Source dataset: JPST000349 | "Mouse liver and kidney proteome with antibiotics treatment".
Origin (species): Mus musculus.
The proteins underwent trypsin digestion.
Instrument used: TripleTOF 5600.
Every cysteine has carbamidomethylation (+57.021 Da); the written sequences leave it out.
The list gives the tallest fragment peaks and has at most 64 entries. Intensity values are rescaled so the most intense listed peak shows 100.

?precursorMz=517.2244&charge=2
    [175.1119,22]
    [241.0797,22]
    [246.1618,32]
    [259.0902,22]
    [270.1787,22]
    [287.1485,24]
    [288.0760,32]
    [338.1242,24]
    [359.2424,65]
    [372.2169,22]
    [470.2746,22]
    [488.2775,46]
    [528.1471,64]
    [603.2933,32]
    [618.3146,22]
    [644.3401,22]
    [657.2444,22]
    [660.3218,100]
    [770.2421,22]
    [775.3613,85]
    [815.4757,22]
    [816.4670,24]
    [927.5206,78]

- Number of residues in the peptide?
  9 amino acid residues.

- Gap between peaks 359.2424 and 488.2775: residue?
  The interval measures 129.0351 and matches glutamate (E), residue mass 129.0426.

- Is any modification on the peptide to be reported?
  None to report.

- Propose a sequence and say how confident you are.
  - EEDGDELAR [0.99]

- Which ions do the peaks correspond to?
  660.3218 = y6, 775.3613 = y7, 359.2424 = y3, 528.1471 = b5-H2O, 488.2775 = y4, 603.2933 = y5, 241.0797 = b2-H2O, 259.0902 = b2, 470.2746 = y4-H2O

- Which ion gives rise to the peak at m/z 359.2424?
  Ion y3 is the peak at m/z 359.2424: the last 3 residues (LAR), charge 1+.